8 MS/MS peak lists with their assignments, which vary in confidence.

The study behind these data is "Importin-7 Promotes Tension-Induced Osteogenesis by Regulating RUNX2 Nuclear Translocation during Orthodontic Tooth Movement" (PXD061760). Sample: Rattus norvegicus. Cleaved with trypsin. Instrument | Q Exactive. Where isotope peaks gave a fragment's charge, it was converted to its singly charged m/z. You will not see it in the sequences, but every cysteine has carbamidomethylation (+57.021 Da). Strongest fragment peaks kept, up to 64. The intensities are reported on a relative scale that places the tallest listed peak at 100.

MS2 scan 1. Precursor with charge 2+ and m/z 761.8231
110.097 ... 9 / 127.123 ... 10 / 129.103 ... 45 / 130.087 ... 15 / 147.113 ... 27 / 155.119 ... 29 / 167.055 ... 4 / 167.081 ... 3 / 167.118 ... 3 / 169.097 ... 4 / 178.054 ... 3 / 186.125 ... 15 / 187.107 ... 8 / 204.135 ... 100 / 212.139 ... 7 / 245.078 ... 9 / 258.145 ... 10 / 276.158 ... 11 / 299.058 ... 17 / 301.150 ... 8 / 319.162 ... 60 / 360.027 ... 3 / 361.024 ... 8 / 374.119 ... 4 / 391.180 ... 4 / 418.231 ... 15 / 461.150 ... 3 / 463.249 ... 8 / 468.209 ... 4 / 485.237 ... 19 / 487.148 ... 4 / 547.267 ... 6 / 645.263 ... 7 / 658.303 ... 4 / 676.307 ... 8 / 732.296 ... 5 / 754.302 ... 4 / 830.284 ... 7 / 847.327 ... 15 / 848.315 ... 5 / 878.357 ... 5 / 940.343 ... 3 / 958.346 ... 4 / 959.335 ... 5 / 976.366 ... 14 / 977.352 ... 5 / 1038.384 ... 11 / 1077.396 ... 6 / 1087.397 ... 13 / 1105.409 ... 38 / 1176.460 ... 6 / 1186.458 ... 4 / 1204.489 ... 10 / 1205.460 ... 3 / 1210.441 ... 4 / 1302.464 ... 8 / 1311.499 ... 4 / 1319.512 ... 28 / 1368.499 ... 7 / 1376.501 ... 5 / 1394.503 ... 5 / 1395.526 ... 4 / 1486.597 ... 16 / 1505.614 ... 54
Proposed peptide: (+26.02)-KGTGDCSDEEVDGK
Est. probability: 0.90
Bonds covered: 12 of 13
Species: Rattus norvegicus
Observed mass: 1521.632 Da
Residues whose order the peaks leave open: G4-D5
Peaks accounted for: y1 at 147.113, y2 at 204.135, y3 at 319.162, y4 at 418.231, y5 at 547.267, y6 at 676.307, y8 at 878.357, y11 at 1210.441, y12 at 1311.499, y13 at 1368.499, b1 at 155.119, b2 at 212.139, b5 at 485.237, b6 at 645.263, b7 at 732.296, b8 at 847.327, b9 at 976.366, b10 at 1105.409, b11 at 1204.489, b12 at 1319.512, b13 at 1376.501, y1-H2O at 129.103, y1-NH3 at 130.087, y2-H2O at 186.125, y2-NH3 at 187.107, y3-H2O at 301.150, y6-H2O at 658.303, b5-NH3 at 468.209, b8-NH3 at 830.284, b9-H2O at 958.346, b9-NH3 at 959.335, b10-H2O at 1087.397, b11-H2O at 1186.458, b12-NH3 at 1302.464, a1 at 127.123, int(DE) at 245.078, int(DEE) at 374.119, int(SDEE) at 461.150

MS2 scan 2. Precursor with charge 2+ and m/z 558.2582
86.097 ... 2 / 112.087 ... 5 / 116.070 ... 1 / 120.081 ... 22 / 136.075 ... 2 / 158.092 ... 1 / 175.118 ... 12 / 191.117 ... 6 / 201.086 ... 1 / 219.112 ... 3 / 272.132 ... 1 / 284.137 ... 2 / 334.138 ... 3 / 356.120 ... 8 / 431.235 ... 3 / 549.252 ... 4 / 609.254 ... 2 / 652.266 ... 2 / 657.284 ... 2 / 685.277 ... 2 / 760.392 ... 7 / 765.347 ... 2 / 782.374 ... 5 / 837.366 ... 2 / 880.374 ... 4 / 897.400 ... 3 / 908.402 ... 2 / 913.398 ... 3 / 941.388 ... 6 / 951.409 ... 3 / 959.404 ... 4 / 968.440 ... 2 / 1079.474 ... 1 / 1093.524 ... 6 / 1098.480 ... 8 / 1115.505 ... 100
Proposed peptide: FADLSEAANR, carrying a sodium ion in place of a proton (+21.982 Da) at an undetermined site
Est. probability: 0.90
Species: Rattus norvegicus
Observed mass: 1114.502 Da
Peaks accounted for: y1 at 175.118, y4 at 431.235, y7 at 760.392, y8 at 897.400, y9 at 968.440, b2 at 219.112, b3 at 356.120, b6 at 685.277, b9 at 941.388, y1-NH3 at 158.092, y2-NH3 at 272.132, y8-NH3 at 880.374, y9-NH3 at 951.409, a2 at 191.117, a6 at 657.284, a9 at 913.398, precursor-H2O^2+ at 549.252, precursor at 1115.505, imm L/I at 86.097, imm R-NH3 at 112.087, imm F at 120.081

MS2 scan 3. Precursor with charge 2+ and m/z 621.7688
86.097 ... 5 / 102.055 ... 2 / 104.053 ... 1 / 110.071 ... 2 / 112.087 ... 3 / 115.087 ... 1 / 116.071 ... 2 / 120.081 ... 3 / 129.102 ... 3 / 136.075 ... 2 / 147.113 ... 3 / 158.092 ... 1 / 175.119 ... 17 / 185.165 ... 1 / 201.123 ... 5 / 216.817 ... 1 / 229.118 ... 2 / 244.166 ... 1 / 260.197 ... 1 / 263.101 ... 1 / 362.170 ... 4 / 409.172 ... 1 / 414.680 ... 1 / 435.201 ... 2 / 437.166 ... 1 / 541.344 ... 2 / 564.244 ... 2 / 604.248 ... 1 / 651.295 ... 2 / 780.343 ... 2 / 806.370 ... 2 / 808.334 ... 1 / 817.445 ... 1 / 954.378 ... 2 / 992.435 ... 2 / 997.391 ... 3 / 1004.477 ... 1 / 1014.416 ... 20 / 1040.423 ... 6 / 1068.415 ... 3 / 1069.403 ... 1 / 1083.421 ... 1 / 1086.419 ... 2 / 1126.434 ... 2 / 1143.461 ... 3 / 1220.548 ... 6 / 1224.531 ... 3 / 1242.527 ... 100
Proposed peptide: VEGELEEMER + a sodium ion in place of a proton (+21.982 Da) (site open)
Est. probability: 0.90
Species: Rattus norvegicus
Observed mass: 1241.523 Da
Peaks accounted for: y1 at 175.119, y3 at 435.201, y4 at 564.244, y6 at 806.370, y8 at 1014.416, y9 at 1143.461, b2 at 229.118, b4 at 437.166, b7 at 808.334, b9 at 1068.415, y1-NH3 at 158.092, y8-NH3 at 997.391, y9-NH3 at 1126.434, a2 at 201.123, a4 at 409.172, a7 at 780.343, a9 at 1040.423, precursor at 1242.527, imm L/I at 86.097, imm E at 102.055, imm M at 104.053, imm R-NH3 at 112.087

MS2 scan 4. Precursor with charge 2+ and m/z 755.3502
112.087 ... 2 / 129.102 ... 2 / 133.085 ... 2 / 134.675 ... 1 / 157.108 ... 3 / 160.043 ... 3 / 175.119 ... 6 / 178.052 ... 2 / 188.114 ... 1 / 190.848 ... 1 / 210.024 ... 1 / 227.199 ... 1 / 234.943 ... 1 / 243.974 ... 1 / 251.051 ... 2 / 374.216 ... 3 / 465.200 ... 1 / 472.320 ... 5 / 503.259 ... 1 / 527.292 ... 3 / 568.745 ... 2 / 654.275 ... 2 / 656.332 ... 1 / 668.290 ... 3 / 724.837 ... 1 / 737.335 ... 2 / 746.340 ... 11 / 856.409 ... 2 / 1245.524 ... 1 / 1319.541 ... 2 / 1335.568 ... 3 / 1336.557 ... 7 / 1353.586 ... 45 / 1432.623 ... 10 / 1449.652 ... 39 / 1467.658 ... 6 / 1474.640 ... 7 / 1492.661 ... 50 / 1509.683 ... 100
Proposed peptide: RQLEEAEEEAQR with a sodium ion in place of a proton (+21.982 Da) (unlocalised)
Est. probability: 0.90
Species: Rattus norvegicus
Observed mass: 1508.686 Da
Peaks accounted for: y1 at 175.119, y3 at 374.216, y4 at 503.259, y5 at 654.275, y11 at 1353.586, b4 at 527.292, b5 at 656.332, b7 at 856.409, b9^2+ at 568.745, b11 at 1335.568, b11^2+ at 668.290, y1-H2O at 157.108, y11-NH3 at 1336.557, precursor-H2O^2+ at 746.340, precursor at 1509.683, imm R-NH3 at 112.087

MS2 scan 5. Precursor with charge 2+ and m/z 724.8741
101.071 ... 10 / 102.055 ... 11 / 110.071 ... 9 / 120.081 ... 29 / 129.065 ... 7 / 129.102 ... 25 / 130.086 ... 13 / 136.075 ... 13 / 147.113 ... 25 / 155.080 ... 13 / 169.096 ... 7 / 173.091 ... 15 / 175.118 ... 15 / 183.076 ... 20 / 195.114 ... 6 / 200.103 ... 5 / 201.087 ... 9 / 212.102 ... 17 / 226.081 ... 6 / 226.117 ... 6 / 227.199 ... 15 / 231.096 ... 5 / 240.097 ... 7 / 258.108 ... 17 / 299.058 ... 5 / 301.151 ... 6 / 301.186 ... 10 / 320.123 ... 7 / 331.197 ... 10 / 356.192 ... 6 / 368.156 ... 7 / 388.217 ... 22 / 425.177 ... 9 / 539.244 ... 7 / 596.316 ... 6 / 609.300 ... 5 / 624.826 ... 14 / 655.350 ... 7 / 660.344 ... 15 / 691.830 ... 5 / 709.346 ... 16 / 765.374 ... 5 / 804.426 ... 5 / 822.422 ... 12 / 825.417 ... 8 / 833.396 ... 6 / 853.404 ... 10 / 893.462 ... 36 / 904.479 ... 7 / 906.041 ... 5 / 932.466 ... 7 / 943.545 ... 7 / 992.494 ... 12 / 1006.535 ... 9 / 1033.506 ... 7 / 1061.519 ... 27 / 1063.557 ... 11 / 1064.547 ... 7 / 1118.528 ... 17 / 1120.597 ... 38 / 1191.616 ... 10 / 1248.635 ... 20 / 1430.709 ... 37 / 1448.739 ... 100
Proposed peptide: EAGAGGLAIAVEGPSK plus a sodium ion in place of a proton (+21.982 Da), site not determined
Est. probability: 0.90
Species: Rattus norvegicus
Observed mass: 1447.734 Da
Peaks accounted for: y1 at 147.113, y3 at 331.197, y4 at 388.217, y5 at 539.244, y7 at 709.346, y8 at 822.422, y9 at 893.462, y10 at 1006.535, y11 at 1063.557, y12 at 1120.597, y13 at 1191.616, y13^2+ at 596.316, y14 at 1248.635, y14^2+ at 624.826, y15^2+ at 660.344, b2 at 201.087, b3 at 258.108, b12 at 1061.519, b13 at 1118.528, y1-H2O at 129.102, y1-NH3 at 130.086, y8-H2O at 804.426, b2-H2O at 183.076, b3-H2O at 240.097, b5-H2O at 368.156, b6-H2O at 425.177, b8-H2O at 609.300, a1 at 102.055, a2 at 173.091, int(AG-CO) at 101.071, int(AG) at 129.065, int(GP) at 155.080, int(AGA) at 200.103

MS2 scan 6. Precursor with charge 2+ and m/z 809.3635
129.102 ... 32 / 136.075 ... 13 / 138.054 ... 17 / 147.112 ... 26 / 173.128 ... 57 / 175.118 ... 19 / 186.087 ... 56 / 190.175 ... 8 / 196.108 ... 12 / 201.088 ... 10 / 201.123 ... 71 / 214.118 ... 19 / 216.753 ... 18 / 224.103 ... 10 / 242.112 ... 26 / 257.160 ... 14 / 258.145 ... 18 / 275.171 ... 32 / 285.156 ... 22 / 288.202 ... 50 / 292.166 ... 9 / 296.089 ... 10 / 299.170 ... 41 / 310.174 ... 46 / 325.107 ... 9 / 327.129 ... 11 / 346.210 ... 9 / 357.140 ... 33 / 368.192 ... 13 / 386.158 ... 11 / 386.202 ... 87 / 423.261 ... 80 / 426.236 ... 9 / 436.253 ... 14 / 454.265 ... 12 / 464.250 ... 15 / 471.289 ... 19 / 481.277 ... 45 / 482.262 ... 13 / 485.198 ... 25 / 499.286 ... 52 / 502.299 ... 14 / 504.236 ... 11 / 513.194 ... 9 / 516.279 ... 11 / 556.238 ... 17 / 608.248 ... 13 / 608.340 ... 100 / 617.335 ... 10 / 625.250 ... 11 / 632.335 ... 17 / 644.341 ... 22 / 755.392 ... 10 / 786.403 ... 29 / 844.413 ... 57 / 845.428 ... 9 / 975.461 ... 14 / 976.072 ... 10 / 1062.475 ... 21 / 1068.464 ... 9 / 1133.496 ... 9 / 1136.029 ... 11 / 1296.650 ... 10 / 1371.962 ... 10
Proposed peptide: (+26.02)-NTDQASMPDNTAAQK
Est. probability: 0.90
Bonds covered: 10 of 14
Observed mass: 1616.712 Da
Residues whose order the peaks leave open: N1-T2, P8-D9, N10-A12
Peaks accounted for: y1 at 147.112, y2 at 275.171, y3 at 346.210, y6 at 632.335, y8 at 844.413, y9 at 975.461, y10 at 1062.475, b2 at 242.112, b3 at 357.140, b4 at 485.198, b5 at 556.238, y1-H2O at 129.102, y2-H2O at 257.160, y2-NH3 at 258.145, b2-H2O at 224.103, b6-H2O at 625.250, a2 at 214.118, int(PDN) at 327.129

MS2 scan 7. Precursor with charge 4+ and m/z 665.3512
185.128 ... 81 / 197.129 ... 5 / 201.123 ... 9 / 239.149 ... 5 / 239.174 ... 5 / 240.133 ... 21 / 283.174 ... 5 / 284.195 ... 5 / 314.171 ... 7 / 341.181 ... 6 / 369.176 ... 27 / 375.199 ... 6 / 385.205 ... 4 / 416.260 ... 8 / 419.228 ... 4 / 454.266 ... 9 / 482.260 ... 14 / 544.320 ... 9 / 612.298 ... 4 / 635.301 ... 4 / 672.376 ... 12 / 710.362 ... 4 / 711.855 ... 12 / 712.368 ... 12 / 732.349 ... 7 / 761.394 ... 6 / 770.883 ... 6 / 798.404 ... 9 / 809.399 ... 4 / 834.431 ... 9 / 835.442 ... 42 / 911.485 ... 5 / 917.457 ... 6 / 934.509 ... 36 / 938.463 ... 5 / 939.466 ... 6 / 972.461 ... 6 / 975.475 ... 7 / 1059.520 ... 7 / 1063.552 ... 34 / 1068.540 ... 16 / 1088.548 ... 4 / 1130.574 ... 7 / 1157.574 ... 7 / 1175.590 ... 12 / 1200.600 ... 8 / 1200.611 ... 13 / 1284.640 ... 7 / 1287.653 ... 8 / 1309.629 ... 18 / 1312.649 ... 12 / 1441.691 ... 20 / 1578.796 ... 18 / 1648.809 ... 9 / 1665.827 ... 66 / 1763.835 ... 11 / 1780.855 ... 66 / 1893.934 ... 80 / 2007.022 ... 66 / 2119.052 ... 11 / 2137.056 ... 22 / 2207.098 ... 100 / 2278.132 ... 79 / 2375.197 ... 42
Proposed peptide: unknown
Observed mass: 2657.376 Da

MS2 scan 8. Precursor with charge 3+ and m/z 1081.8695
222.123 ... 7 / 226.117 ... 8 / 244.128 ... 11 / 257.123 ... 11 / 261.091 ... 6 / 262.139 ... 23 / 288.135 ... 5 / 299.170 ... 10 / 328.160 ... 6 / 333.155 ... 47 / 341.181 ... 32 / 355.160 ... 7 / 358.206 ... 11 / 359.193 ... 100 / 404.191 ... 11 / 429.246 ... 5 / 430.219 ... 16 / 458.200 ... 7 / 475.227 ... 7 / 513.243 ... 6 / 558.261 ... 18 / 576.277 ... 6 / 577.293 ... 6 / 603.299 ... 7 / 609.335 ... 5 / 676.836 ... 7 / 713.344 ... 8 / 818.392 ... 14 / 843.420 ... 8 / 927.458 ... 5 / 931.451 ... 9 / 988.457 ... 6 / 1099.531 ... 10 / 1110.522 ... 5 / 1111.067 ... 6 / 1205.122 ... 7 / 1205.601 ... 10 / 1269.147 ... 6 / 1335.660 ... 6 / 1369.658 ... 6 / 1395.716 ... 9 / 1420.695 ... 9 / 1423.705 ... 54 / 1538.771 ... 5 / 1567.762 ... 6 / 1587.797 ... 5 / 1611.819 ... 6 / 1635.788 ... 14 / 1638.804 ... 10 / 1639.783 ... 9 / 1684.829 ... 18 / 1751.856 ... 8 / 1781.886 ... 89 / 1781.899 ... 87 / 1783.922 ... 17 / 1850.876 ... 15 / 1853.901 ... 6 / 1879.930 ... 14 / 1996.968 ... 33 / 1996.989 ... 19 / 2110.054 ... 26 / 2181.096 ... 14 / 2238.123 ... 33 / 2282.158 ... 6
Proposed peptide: FGQAATMEGIGAIGGTPPAFNRPAPGAEFAPN(+0.98)K
Est. probability: 0.98
Bonds covered: 18 of 32
Observed mass: 3242.587 Da
Residues whose order the peaks leave open: F1-Q3, E8-I10, G14-T16, A19-R22, P23-A24, G26-E28, F29-A30, N32-K33
Peaks accounted for: y2 at 262.139, y3 at 359.193, y5 at 577.293, y9 at 931.451, y11 at 1099.531, y15 at 1587.797, y16 at 1684.829, y17 at 1781.899, y20 at 1996.989, y21 at 2110.054, y22 at 2181.096, y23 at 2238.123, y26^2+ at 1269.147, y29^2+ at 1420.695, b3 at 333.155, b4 at 404.191, b5 at 475.227, b6 at 576.277, b25^2+ at 1205.601, y2-H2O at 244.128, y3-H2O at 341.181, y13-NH3^2+ at 676.836, y23-NH3^2+ at 1111.067, b5-NH3 at 458.200, b6-H2O at 558.261, b10-H2O at 988.457, b18-H2O at 1638.804, b18-NH3 at 1639.783, int(APG) at 226.117, int(GQA) at 257.123, int(ME) at 261.091, int(GIGA) at 299.170, int(GQAA) at 328.160, int(PGAE) at 355.160